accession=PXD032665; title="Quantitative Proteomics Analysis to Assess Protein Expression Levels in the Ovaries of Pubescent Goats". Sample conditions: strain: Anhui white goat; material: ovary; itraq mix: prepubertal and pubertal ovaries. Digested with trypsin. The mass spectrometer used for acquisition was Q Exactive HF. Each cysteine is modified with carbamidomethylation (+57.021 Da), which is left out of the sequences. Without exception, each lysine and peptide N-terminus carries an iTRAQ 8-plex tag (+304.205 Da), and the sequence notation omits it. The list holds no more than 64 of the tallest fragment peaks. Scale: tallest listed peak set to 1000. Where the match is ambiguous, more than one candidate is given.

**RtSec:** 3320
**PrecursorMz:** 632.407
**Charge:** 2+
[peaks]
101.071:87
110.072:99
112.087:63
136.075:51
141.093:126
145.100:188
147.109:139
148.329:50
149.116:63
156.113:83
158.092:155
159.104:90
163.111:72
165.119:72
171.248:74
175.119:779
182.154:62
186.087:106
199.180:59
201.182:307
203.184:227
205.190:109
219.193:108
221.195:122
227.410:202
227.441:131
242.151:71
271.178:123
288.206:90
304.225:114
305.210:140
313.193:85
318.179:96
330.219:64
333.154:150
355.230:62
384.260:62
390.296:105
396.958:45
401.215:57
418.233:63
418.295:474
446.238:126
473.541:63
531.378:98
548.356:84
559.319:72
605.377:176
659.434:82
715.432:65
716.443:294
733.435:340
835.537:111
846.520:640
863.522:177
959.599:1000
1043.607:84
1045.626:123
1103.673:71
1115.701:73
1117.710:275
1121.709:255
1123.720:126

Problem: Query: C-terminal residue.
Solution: Arginine, symbol R.

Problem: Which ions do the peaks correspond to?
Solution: 101.071 imm Q, 112.087 imm R-NH3, 158.092 y1-NH3, 175.119 y1, 186.087 int(QG), 242.151 int(IQ), 271.178 y2-NH3, 288.206 y2, 318.179 int(GFI), 333.154 int(QGF), 384.260 y3-NH3, 418.295 b1, 446.238 int(IQGF), 531.378 b2, 548.356 y4, 605.377 y5, 659.434 b3, 733.435 y6, 835.537 a5, 846.520 y7, 863.522 b5

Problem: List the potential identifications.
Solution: LIQGFILR (prob. 0.99)

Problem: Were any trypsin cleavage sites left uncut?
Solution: No site was missed.

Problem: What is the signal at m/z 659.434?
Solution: m/z 659.434 is due to b3, that is, the first 3 residues (LIQ), charge 1+.

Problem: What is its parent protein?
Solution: Unconventional myosin-Ic (A0A8C2RP50), residues 841 to 848; it is shared, with other genes numbering 3.

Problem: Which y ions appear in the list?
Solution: y1, y2, y4, y5, y6 and y7.